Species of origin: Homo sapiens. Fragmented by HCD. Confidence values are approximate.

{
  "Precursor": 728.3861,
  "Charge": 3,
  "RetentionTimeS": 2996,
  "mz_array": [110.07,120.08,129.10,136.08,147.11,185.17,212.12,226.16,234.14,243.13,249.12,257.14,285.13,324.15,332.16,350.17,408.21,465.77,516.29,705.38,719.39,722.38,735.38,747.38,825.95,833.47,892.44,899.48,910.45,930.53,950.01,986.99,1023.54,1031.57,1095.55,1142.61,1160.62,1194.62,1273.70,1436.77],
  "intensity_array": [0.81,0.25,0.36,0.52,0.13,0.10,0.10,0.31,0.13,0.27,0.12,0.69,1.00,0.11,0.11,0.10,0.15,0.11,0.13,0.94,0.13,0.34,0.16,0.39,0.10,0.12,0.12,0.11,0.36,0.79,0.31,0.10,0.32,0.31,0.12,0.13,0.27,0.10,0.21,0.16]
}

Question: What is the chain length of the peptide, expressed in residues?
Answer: 19 amino acid residues.

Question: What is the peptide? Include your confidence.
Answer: HFTFTLYLETPKPSISSSK - very strong

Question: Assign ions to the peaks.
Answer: {"Imm-H": 110.07, "Imm-F": 120.08, "y(1)-H2O+": 129.10, "Imm-Y": 136.08, "y(1)+": 147.11, "int(PK)": 226.16, "y(2)+": 234.14, "int(LE)": 243.13, "int(FT)": 249.12, "a(2)+": 257.14, "b(2)+": 285.13, "int(TFT-H2O)": 332.16, "int(TFT)": 350.17, "y(4)+": 408.21, "y(9)++": 465.77, "y(10)++": 516.29, "y(7)+": 705.38, "a(6)+": 719.39, "precursor-H2O+++": 722.38, "b(6)+": 747.38, "y(15)++": 825.95, "y(8)+": 833.47, "b(7)-H2O+": 892.44, "y(16)++": 899.48, "b(7)+": 910.45, "y(9)+": 930.53, "y(17)++": 950.01, "b(8)+": 1023.54, "y(10)+": 1031.57, "y(11)-H2O+": 1142.61, "y(11)+": 1160.62, "y(12)+": 1273.70, "y(13)+": 1436.77}